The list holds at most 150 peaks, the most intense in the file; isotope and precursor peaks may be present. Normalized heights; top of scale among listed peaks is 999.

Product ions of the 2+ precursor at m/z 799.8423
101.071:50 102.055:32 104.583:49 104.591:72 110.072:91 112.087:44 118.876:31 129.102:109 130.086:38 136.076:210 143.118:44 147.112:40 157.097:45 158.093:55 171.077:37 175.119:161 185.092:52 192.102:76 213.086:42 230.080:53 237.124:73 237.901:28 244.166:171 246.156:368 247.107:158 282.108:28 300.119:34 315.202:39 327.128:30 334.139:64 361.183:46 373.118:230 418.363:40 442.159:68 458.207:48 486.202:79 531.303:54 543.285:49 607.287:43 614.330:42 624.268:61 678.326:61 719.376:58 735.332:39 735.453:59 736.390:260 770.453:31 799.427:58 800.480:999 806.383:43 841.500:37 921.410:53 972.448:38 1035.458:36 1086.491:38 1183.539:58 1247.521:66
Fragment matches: 175.119 (y1+); 246.156 (y2+); 361.183 (y3+); 607.287 (y5+); 678.326 (y6+); 806.383 (y7+); 921.410 (y8+); 1035.458 (y9+); 624.268 (y11++); 158.093 (y1-NH3+); 543.285 (y5-CH4SO+); 614.330 (y6-CH4SO+); 1183.539 (y11-CH4SO+); 247.107 (b2-H2O+); 334.139 (b3-H2O+); 237.124 (a2+); 282.108 (internal SPD-H2O); 300.119 (internal SPD); 327.128 (internal PDN); 442.159 (internal PDND); 101.071 (Imm-Q); 112.087 (Imm-R-NH3); 136.076 (Imm-Y)
ID: YTSPDNDQAM(ox)VDAR, 99%
Modified residues: oxidation on M10
Calculated mass: 1597.6679 Da
Mass error: +1.4 ppm
Intensity explained: 37%
Species: Bordetella bronchiseptica
Stretches of unproven order: Y1-S3, P4-D5, M10-V11

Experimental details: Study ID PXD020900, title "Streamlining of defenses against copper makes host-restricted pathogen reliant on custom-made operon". The sample was obtained from Bordetella bronchiseptica. Sample conditions: material: cells; medium: Stainer-Scholte medium. Enzymatic digestion was performed using trypsin. The instrument in this experiment was Q Exactive.